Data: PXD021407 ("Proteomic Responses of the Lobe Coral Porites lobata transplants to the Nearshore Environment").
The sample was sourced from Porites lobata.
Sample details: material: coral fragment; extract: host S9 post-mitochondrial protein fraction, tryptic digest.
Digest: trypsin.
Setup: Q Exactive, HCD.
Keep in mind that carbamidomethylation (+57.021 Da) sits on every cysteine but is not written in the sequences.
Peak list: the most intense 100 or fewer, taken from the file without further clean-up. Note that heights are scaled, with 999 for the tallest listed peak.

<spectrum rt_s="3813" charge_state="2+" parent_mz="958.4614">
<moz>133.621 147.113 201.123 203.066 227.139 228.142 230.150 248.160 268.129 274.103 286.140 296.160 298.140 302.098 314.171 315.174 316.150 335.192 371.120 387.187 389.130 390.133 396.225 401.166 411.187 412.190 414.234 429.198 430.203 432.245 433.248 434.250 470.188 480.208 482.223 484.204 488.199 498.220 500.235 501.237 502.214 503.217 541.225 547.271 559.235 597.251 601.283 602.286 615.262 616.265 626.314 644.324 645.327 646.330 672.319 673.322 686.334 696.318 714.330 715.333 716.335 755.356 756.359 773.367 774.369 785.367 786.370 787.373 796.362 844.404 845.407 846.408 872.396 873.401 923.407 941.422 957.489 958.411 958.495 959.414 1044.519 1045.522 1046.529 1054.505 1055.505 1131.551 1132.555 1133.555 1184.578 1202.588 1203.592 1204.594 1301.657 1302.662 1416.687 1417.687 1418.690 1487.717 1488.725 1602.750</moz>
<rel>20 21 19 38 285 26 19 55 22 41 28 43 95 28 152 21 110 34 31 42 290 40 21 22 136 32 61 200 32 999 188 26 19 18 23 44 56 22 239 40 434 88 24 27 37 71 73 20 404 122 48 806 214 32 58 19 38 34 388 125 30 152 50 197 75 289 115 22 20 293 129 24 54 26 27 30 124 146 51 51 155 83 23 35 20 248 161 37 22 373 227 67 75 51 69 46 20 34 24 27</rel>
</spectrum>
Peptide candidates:
1) [Acetyl]-ALSDADVASSLAEPDPSTK: confident, 99%
Elemental formula: C80H130N20O34
Error: +1.3 ppm
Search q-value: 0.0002
Organism: Porites lobata
Measured neutral mass: 1914.908 Da
Stretches of unproven order: A1-L2, S10-L11
Annotated peaks:
- y1, 147.113
- internal LS, 201.123
- internal SD, 203.066
- b2, 227.139
- b2 isotope, 228.142
- y2-H2O, 230.150
- y2, 248.160
- internal SDA, 274.103
- internal ADV, 286.140
- b3-H2O, 296.160
- internal AEP, 298.140
- internal DAD, 302.098
- b3, 314.171
- b3 isotope, 315.174
- internal LSD, 316.150
- y3, 335.192
- internal LSDA, 387.187
- internal SDAD, 389.130
- internal SDAD isotope, 390.133
- internal DADV, 401.166
- b4-H2O, 411.187
- b4-H2O isotope, 412.190
- y4-H2O, 414.234
- b4, 429.198
- b4 isotope, 430.203
- y4, 432.245
- y4 isotope, 433.248
- y4 2nd isotope, 434.250
- b5-H2O, 482.223
- internal PDPST, 498.220
- b5, 500.235
- b5 isotope, 501.237
- y5, 547.271
- b6-H2O, 597.251
- b6, 615.262
- b6 isotope, 616.265
- y6-H2O, 626.314
- y6, 644.324
- y6 isotope, 645.327
- y6 2nd isotope, 646.330
- a7, 686.334
- b7-H2O, 696.318
- b7, 714.330
- b7 isotope, 715.333
- b7 2nd isotope, 716.335
- y7-H2O, 755.356
- y7-H2O isotope, 756.359
- y7, 773.367
- y7 isotope, 774.369
- b8, 785.367
- b8 isotope, 786.370
- b8 2nd isotope, 787.373
- y8, 844.404
- y8 isotope, 845.407
- y8 2nd isotope, 846.408
- b9, 872.396
- b9 isotope, 873.401
- b10-H2O, 941.422
- y10, 1044.519
- y10 isotope, 1045.522
- y10 2nd isotope, 1046.529
- b11-H2O, 1054.505
- b11-H2O isotope, 1055.505
- y11, 1131.551
- y11 isotope, 1132.555
- y11 2nd isotope, 1133.555
- y12-H2O, 1184.578
- y12, 1202.588
- y12 isotope, 1203.592
- y12 2nd isotope, 1204.594
- y13, 1301.657
- y13 isotope, 1302.662
- y14, 1416.687
- y14 isotope, 1417.687
- y14 2nd isotope, 1418.690
- y15, 1487.717
- y15 isotope, 1488.725
- y16, 1602.750